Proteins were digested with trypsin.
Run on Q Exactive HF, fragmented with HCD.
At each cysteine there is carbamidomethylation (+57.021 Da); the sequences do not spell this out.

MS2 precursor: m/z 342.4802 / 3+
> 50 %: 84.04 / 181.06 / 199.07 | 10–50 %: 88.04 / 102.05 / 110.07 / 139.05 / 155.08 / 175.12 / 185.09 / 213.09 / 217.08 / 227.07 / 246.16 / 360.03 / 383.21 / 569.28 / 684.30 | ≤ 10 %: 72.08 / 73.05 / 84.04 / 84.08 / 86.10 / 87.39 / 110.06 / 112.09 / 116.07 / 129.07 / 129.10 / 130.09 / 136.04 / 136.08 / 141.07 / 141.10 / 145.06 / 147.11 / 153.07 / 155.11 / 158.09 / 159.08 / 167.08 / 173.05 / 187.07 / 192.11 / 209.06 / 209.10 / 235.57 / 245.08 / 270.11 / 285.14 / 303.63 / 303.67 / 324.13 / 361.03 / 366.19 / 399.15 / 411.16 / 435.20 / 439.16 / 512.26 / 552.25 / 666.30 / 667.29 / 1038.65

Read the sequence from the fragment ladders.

Precursor neutral mass is 1024.419 Da (m/z 342.4802, charge state 3+).

y series, read from the C-terminus, starting from water plus a proton (19.018):
y1 175.12: +156.10 = R
y2 246.16: +71.04 = A
y3 383.21: +137.05 = H
y4 512.26: +129.05 = E
y5 569.28: +57.02 = G
y6 684.30: +115.02 = D
From the final y ion to the whole peptide (MH+): 341.13 = a stretch that the mass alone does not identify

So far the sequence reads {341.13}DGEHAR, with masses in place of the unread parts.

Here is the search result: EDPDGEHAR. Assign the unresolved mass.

- EDP: calculated 341.122, observed 341.13
Calculated mass 1024.421 Da; observed 1024.419 Da.

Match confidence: very strong
Peaks accounted for:
ion	m/z
Imm-E-H2O	84.04
y6	684.30
y2	246.16
a1	102.05
y5	569.28
Imm-H	110.07
y3	383.21
y1	175.12
internal DP-CO	185.09
Imm-D	88.04
b2-H2O	227.07
internal DP	213.09
a2	217.08
internal PDG	270.11
y5(2+)	285.14
internal DG	173.05
b2	245.08
Imm-R-NH3	112.09
internal GEH	324.13
internal DGEH	439.16
y4	512.26
internal DG-CO	145.06
y6-H2O	666.30
internal PDGE	399.15
y3(2+)	192.11
internal HA	209.10
y3-NH3	366.19
y5-NH3	552.25
y1-NH3	158.09
internal GE	187.07
internal GE-CO	159.08